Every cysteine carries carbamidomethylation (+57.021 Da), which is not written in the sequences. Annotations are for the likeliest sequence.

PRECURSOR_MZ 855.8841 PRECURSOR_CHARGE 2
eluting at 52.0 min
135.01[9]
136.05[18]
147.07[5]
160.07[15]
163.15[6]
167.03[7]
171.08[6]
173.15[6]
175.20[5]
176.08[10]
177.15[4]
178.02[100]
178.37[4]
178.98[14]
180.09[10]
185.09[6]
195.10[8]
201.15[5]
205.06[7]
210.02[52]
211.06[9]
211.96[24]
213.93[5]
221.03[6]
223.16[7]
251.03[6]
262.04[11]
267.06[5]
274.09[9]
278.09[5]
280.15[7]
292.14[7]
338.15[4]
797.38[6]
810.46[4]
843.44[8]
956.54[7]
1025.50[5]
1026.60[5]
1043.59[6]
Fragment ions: b2 +FN = 262.04, b7 = 843.44, b8 +L = 956.54, b9 +S = 1043.59, y2-H2O = 185.09, b9-H2O = 1025.50, b9-NH3 = 1026.60, Y immonium = 136.05
Sequence: FNHEAEDLSYQSSLA (0.70); or something else (0.30)
Observed mass: 1709.754 Da

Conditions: Enzymatic digestion was performed using trypsin. Which fragmentation method? HCD. Fragments were measured at unit resolution, so match them within 0.5 m/z.